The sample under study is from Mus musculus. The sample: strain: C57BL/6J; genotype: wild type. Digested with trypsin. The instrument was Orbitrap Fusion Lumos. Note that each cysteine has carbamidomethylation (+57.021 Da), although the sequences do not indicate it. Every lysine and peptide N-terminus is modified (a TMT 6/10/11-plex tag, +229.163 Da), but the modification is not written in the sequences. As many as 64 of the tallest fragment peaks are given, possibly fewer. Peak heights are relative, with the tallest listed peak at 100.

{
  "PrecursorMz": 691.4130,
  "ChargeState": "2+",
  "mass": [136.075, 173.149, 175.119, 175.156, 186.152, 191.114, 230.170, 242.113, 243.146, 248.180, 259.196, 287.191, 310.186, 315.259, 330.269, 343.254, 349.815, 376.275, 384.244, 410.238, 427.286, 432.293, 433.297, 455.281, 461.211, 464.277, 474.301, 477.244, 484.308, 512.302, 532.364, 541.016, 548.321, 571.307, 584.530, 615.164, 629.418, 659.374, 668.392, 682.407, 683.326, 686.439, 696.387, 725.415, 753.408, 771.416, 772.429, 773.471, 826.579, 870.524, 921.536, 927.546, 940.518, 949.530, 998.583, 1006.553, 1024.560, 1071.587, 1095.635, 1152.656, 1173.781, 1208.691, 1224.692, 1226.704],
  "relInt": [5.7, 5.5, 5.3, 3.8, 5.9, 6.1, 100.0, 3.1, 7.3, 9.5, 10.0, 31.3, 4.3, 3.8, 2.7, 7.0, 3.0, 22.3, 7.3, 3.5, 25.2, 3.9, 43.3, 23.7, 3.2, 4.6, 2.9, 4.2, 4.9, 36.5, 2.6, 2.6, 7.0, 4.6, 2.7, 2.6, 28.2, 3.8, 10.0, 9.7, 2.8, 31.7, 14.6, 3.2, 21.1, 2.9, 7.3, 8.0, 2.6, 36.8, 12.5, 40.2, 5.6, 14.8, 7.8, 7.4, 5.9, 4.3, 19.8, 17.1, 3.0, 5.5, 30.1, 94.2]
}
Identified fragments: {"376.275": "y1 +K", "433.297": "y2 +G", "532.364": "y3 +V", "629.418": "y4 +P", "686.439": "y5 +G", "773.471": "y6 +S", "870.524": "y7 +P", "927.546": "y8 +G", "464.277": "y8^2+", "998.583": "y9 +A", "1095.635": "y10 +P", "548.321": "y10^2+", "287.191": "b1 +G", "384.244": "b2 +P", "455.281": "b3 +A", "512.302": "b4 +G", "696.387": "b6 +PS", "753.408": "b7 +G", "949.530": "b9 +PV", "1006.553": "b10 +G", "259.196": "a1", "427.286": "a3", "484.308": "a4", "668.392": "a6", "725.415": "a7", "921.536": "a9", "682.407": "prec-H2O^2+", "242.113": "internal-GPS", "230.170": "tag ion"}
First choice: GPAGPSGPVGK [99%]
PTMs: only the fixed ones | Chemical formula: C56[13C]8H106N14[15N]2O17 | Explained intensity: 67% | Backbone bonds with an ion: 10 of 10 | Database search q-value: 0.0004 | Source protein: Collagen alpha-2(I) chain (Col1a2, Q01149) | Position in protein: 1060-1070 | Protein's organism: Mus musculus | Precursor neutral mass: 1380.811 Da | Stretches of unproven order: none